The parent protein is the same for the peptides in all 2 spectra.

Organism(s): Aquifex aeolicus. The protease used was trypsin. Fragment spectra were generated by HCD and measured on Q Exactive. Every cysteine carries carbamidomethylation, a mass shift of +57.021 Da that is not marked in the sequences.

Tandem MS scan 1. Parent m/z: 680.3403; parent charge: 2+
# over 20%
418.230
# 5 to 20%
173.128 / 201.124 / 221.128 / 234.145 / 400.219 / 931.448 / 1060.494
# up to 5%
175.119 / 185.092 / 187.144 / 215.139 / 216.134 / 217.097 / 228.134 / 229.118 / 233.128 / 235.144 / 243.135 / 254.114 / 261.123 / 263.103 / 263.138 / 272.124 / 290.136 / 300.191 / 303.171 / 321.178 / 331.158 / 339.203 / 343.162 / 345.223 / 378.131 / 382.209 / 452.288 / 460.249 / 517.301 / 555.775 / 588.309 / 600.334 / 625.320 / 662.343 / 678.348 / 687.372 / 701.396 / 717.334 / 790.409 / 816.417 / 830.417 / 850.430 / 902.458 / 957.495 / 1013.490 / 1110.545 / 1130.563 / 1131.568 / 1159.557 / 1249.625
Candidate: SLVEDDLQDVAR
Chance of being right: 0.99
Annotated peaks: a2 = 173.13; y1 = 175.12; b2 = 201.12; b3 = 300.19; y3 = 345.22; y4 = 460.25; y5 = 588.31; y6 = 701.40; y7 = 816.42; y8 = 931.45; y9 = 1060.49; y10 = 1159.56

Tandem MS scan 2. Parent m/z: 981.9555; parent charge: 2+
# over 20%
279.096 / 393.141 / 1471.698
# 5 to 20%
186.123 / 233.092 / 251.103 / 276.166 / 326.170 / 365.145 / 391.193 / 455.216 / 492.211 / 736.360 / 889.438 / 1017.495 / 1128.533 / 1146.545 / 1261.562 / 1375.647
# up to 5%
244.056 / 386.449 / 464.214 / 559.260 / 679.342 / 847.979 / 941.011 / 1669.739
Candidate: DYNVPLDEQGNIVDDTR
Chance of being right: 0.99
Annotated peaks: a2 = 251.10; y2 = 276.17; b2 = 279.10; internal PLD = 326.17; a3 = 365.15; y3 = 391.19; b3 = 393.14; internal PLDE = 455.22; a4 = 464.21; b4 = 492.21; y13^2+ = 736.36; y8 = 889.44; y9 = 1017.50; y10-18 = 1128.53; y10 = 1146.55; y11 = 1261.56; y13 = 1471.70; b15-18 = 1669.74

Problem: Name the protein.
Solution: Phosphoglycerate kinase (pgk, O66519).

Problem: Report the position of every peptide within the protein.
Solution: DYNVPLDEQGNIVDDTR (22-38), SLVEDDLQDVAR (238-249).

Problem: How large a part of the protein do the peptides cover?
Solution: 29/397 residues (7%).